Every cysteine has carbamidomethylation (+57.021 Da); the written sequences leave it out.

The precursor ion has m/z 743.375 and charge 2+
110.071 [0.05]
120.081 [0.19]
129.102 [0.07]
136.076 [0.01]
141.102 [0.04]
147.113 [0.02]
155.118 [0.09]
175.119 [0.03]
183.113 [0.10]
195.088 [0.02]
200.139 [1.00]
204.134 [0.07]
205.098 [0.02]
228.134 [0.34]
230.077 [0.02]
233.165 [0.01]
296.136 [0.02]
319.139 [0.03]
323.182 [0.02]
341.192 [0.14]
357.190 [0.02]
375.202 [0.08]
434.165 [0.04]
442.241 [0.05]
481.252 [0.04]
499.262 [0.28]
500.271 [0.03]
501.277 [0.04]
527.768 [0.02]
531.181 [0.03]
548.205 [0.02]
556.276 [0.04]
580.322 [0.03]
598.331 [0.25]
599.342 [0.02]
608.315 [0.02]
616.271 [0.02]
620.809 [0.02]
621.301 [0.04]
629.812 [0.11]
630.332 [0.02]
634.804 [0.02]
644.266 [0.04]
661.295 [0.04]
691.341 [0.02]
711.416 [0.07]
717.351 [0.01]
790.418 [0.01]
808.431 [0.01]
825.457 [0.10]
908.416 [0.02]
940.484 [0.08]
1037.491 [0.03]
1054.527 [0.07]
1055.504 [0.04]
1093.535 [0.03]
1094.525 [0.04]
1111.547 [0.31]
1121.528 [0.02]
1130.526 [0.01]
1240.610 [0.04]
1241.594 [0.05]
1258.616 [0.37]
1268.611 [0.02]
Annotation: 110.07 Imm-H; 120.08 Imm-F; 129.10 y1-H2O; 147.11 y1; 195.09 internal HG; 200.14 a2; 204.13 y2; 205.10 internal FG; 228.13 b2; 230.08 internal ND; 296.14 internal GTH; 319.14 internal FGN; 323.18 y3-H2O; 341.19 y3; 357.19 b3-H2O; 375.20 b3; 434.17 internal FGND; 442.24 y4; 481.25 y5-H2O; 499.26 y5; 527.77 y10 2+; 556.28 y11 2+; 580.32 y6-H2O; 598.33 y6; 620.81 y12-H2O 2+; 621.30 y12-NH3 2+; 629.81 y12 2+; 644.27 b6-NH3; 661.30 b6; 711.42 y7; 808.43 y8-NH3; 825.46 y8; 940.48 y9; 1037.49 y10-NH3; 1054.53 y10; 1093.54 y11-H2O; 1094.53 y11-NH3; 1111.55 y11; 1240.61 y12-H2O; 1241.59 y12-NH3; 1258.62 y12
Best match: NIFGNDNIVGTHGK (confidence 99%)
Formula: C64H100N20O21 | Cleavages seen: 12 of 13 | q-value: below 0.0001 | From protein: Cubilin (Cubn, Q9JLB4) | Protein's organism: Mus musculus | Precursor neutral mass: 1484.735 Da

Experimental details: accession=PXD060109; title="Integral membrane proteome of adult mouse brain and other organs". Species sampled: Mus musculus. Experimental condition: genotype: wild type; material: kidney; extract: integral membrane fraction (carbonate-extracted); time: adult. The protease here was trypsin.